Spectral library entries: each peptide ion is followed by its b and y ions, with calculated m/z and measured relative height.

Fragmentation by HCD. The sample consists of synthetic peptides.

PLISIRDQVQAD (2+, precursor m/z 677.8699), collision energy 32
134.045:155 <y_1>;205.082:135 <y_2>;
211.144:1000 <b_2>;324.228:144 <b_3>;
333.140:85 <y_3>;398.240:19 <b_7^2>;
411.260:60 <b_4>;432.209:11 <y_4>;
462.269:247 <b_8^2>;511.803:140 <b_9^2>;
524.344:7 <b_5>;560.267:5 <y_5>;
575.833:228 <b_10^2>;611.351:41 <b_11^2>;
680.445:38 <b_6>;795.472:60 <b_7>;
831.396:93 <y_7>;923.531:188 <b_8>;
944.480:78 <y_8>;1022.599:380 <b_9>;
1031.512:479 <y_9>;1144.596:545 <y_10>;
1150.658:116 <b_10>;1257.680:135 <y_11>

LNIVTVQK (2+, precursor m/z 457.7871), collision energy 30
147.113:126 <y_1>;228.134:1000 <b_2>;
275.171:255 <y_2>;287.682:8 <y_5^2>;
341.218:133 <b_3>;374.240:129 <y_3>;
440.287:11 <b_4>;475.287:644 <y_4>;
541.334:28 <b_5>;574.356:646 <y_5>;
687.440:581 <y_6>;801.483:307 <y_7>

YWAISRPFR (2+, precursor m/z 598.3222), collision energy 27
175.119:1000 <y_1>;350.150:979 <b_2>;
419.240:576 <y_3>;421.187:628 <b_3>;
423.751:345 <y_7^2>;516.791:666 <y_8^2>;
662.373:266 <y_5>;777.404:345 <b_6>;
846.494:549 <y_7>;1021.525:674 <b_8>

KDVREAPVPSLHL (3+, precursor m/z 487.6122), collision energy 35
132.102:63 <y_1>;244.129:26 <b_2>;
269.161:784 <y_2>;283.668:285 <y_5^2>;
314.674:31 <b_5^2>;350.193:212 <b_6^2>;
382.245:102 <y_3>;398.719:734 <b_7^2>;
448.253:204 <b_8^2>;469.277:164 <y_4>;
496.780:46 <b_9^2>;499.299:17 <b_4>;
540.296:118 <b_10^2>;559.819:12 <y_10^2>;
566.330:1000 <y_5>;596.838:52 <b_11^2>;
609.354:76 <y_11^2>;628.341:27 <b_5>;
665.398:42 <y_6>;666.867:130 <y_12^2>;
699.378:278 <b_6>;762.451:29 <y_7>;
796.431:21 <b_7>;895.500:154 <b_8>;
1079.584:25 <b_10>

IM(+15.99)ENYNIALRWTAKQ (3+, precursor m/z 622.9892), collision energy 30
147.076:625 <y_1>;261.127:350 <b_2>;
275.171:205 <y_2>;346.208:99 <y_3>;
390.169:82 <b_3>;395.222:17 <y_6^2>;
447.256:42 <y_4>;451.764:20 <y_7^2>;
487.283:128 <y_8^2>;504.212:31 <b_4>;
543.825:54 <y_9^2>;600.846:120 <y_10^2>;
617.816:16 <b_10^2>;633.336:49 <y_5>;
682.378:202 <y_11^2>;739.399:325 <y_12^2>;
781.319:62 <b_6>;789.437:79 <y_6>;
803.920:1000 <y_13^2>;860.946:18 <b_14^2>;
877.438:498 <y_14^2>;894.403:15 <b_7>;
902.521:83 <y_7>;973.558:190 <y_8>;
1086.642:43 <y_9>;1200.685:52 <y_10>;
1363.748:23 <y_11>

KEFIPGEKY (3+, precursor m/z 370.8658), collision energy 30
182.081:100 <y_1>;258.145:355 <b_2>;
297.150:1000 <y_5^2>;310.176:305 <y_2>;
405.213:767 <b_3>;439.219:42 <y_3>;
496.240:440 <y_4>;518.297:311 <b_4>;
593.293:655 <y_5>

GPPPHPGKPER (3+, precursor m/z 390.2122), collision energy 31
155.081:265 <b_2>;175.119:137 <y_1>;
342.195:250 <y_6^2>;401.214:131 <y_3>;
410.725:261 <y_7^2>;459.251:211 <y_8^2>;
507.778:1000 <y_9^2>;586.331:98 <y_5>;
683.383:699 <y_6>;820.442:101 <y_7>

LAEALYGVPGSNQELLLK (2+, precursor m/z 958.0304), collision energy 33
147.113:33 <y_1>;185.128:209 <b_2>;
260.197:37 <y_2>;314.171:224 <b_3>;
373.281:26 <y_3>;385.208:345 <b_4>;
486.365:42 <y_4>;498.292:85 <b_5>;
549.811:59 <y_10^2>;615.408:35 <y_5>;
661.356:21 <b_6>;718.377:54 <b_7>;
857.509:24 <y_7>;944.541:28 <y_8>;
1001.563:39 <y_9>;1098.615:1000 <y_10>;
1197.684:68 <y_11>;1254.705:222 <y_12>;
1417.769:147 <y_13>

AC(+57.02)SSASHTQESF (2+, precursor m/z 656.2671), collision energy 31
166.086:746 <y_1>;232.075:1000 <b_2>;
253.118:712 <y_2>;319.107:108 <b_3>;
351.137:8 <b_7^2>;382.161:48 <y_3>;
406.139:15 <b_4>;465.690:42 <b_9^2>;
477.176:29 <b_5>;510.219:27 <y_4>;
530.212:79 <b_10^2>;540.733:7 <y_10^2>;
564.208:7 <b_6>;573.728:33 <b_11^2>;
611.267:35 <y_5>;620.749:28 <y_11^2>;
701.267:80 <b_7>;748.326:141 <y_6>;
802.315:112 <b_8>;835.358:173 <y_7>;
906.395:140 <y_8>;930.373:176 <b_9>;
993.427:231 <y_9>;1059.416:367 <b_10>;
1080.459:783 <y_10>;1146.448:87 <b_11>;
1240.490:15 <y_11>

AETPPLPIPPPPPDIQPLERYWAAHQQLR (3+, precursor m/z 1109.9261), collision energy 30
175.119:37 <y_1>;201.087:12 <b_2>;
302.135:9 <b_3>;496.240:26 <b_5>;
609.324:81 <b_6>;706.377:9 <b_7>;
819.461:91 <b_8>;834.442:12 <y_13^2>;
955.013:192 <y_15^2>;1009.533:361 <y_8>;
1061.053:14 <y_17^2>;1109.579:107 <y_18^2>;
1158.106:158 <y_19^2>;1206.632:126 <y_20^2>;
1255.159:1000 <y_21^2>;1311.701:27 <y_22^2>;
1328.697:9 <y_10>;1360.227:348 <y_23^2>;
1465.295:50 <y_25^2>;1909.019:7 <y_15>

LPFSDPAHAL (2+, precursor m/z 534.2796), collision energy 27
132.102:16 <y_1>;203.139:37 <y_2>;
211.144:118 <b_2>;340.198:47 <y_3>;
358.213:36 <b_3>;411.235:5 <y_4>;
429.211:31 <y_8^2>;433.214:168 <b_8^2>;
445.245:14 <b_4>;468.732:201 <b_9^2>;
477.738:1000 <y_9^2>;508.288:212 <y_5>;
560.271:99 <b_5>;623.315:53 <y_6>;
710.347:192 <y_7>;728.361:55 <b_7>;
857.415:293 <y_8>;865.420:27 <b_8>;
936.457:7 <b_9>;954.468:112 <y_9>

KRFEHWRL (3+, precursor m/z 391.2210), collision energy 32
132.102:43 <y_1>;216.640:12 <b_3^2>;
285.203:47 <b_2>;288.203:161 <y_2>;
306.174:178 <y_4^2>;349.690:168 <b_5^2>;
432.272:24 <b_3>;442.730:39 <b_6^2>;
444.230:21 <y_6^2>;474.282:1000 <y_3>;
522.280:116 <y_7^2>;561.314:93 <b_4>;
611.341:232 <y_4>;698.373:32 <b_5>;
740.384:35 <y_5>;887.452:22 <y_6>

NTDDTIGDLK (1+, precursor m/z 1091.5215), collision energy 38
147.113:702 <y_1>;216.098:1000 <b_2>;
260.197:972 <y_2>;331.125:216 <b_3>;
432.245:643 <y_4>;446.152:307 <b_4>;
547.199:409 <b_5>